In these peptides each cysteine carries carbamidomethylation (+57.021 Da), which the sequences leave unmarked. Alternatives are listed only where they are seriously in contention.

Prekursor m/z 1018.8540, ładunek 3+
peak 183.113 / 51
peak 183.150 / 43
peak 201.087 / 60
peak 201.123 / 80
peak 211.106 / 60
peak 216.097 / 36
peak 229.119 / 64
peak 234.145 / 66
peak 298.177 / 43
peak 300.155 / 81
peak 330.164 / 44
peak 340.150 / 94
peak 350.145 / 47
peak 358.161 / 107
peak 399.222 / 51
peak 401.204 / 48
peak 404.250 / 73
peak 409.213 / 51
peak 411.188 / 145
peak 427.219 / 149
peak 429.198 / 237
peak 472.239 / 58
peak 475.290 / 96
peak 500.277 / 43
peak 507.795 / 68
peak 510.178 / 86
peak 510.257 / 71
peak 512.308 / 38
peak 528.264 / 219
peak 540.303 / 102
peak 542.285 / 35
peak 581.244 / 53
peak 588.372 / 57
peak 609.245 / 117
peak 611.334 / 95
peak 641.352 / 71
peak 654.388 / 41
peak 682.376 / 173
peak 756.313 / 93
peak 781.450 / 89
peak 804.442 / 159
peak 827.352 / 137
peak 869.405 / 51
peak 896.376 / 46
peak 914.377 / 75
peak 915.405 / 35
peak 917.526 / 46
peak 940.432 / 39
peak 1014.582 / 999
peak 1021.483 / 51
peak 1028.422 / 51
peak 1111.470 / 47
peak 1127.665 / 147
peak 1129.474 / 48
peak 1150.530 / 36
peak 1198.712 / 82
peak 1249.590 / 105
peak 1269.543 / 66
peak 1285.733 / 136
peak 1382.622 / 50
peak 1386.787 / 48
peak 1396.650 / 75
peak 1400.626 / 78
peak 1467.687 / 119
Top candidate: EVEAVIPDHCVFASNTSALPISEIAAVSK
Confidence in the match: 99%
Alternative assignments: nothing close
Modified residues: only the fixed ones; Formula: C134H216N34O45S; Calculated monoisotopic mass: 3053.5380 Da; Precursor mass error: +0.7 ppm; Cleavages seen: 20 of 28; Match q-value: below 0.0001; Observed mass: 3053.540 Da
Ions assigned:
peak 183.113 / 51 (unassigned)
peak 183.150 / 43 (unassigned)
peak 201.087 / 60 (internal EA)
peak 201.123 / 80 (a(2))
peak 211.106 / 60 (b(2)-H2O)
peak 216.097 / 36 (internal NT)
peak 229.119 / 64 (b(2))
peak 234.145 / 66 (y(2))
peak 298.177 / 43 (internal PIS)
peak 300.155 / 81 (internal VEA)
peak 330.164 / 44 (a(3))
peak 340.150 / 94 (b(3)-H2O)
peak 350.145 / 47 (internal PDH)
peak 358.161 / 107 (b(3))
peak 399.222 / 51 (internal VEAV)
peak 401.204 / 48 (a(4))
peak 404.250 / 73 (y(4))
peak 409.213 / 51 (unassigned)
peak 411.188 / 145 (b(4)-H2O)
peak 427.219 / 149 (internal PISE)
peak 429.198 / 237 (b(4))
peak 472.239 / 58 (unassigned)
peak 475.290 / 96 (y(5))
peak 500.277 / 43 (unassigned)
peak 507.795 / 68 (y(10)²⁺)
peak 510.178 / 86 (internal PDHC)
peak 510.257 / 71 (b(5)-H2O)
peak 512.308 / 38 (unassigned)
peak 528.264 / 219 (b(5))
peak 540.303 / 102 (internal PISEI)
peak 542.285 / 35 (unassigned)
peak 581.244 / 53 (unassigned)
peak 588.372 / 57 (y(6))
peak 609.245 / 117 (internal PDHCV)
peak 611.334 / 95 (unassigned)
peak 641.352 / 71 (b(6))
peak 654.388 / 41 (unassigned)
peak 682.376 / 173 (unassigned)
peak 756.313 / 93 (internal PDHCVF)
peak 781.450 / 89 (unassigned)
peak 804.442 / 159 (y(8))
peak 827.352 / 137 (unassigned)
peak 869.405 / 51 (unassigned)
peak 896.376 / 46 (unassigned)
peak 914.377 / 75 (unassigned)
peak 915.405 / 35 (unassigned)
peak 917.526 / 46 (y(9))
peak 940.432 / 39 (unassigned)
peak 1014.582 / 999 (y(10))
peak 1021.483 / 51 (unassigned)
peak 1028.422 / 51 (unassigned)
peak 1111.470 / 47 (unassigned)
peak 1127.665 / 147 (y(11))
peak 1129.474 / 48 (unassigned)
peak 1150.530 / 36 (b(10))
peak 1198.712 / 82 (y(12))
peak 1249.590 / 105 (b(11))
peak 1269.543 / 66 (unassigned)
peak 1285.733 / 136 (y(13))
peak 1382.622 / 50 (unassigned)
peak 1386.787 / 48 (y(14))
peak 1396.650 / 75 (b(12))
peak 1400.626 / 78 (unassigned)
peak 1467.687 / 119 (b(13))

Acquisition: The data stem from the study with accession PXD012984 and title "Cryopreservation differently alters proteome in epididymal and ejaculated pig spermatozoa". Organism: Sus scrofa domesticus. Conditions of this sample: material: spermatozoa. Cleaved with trypsin. Data acquired on TripleTOF 5600.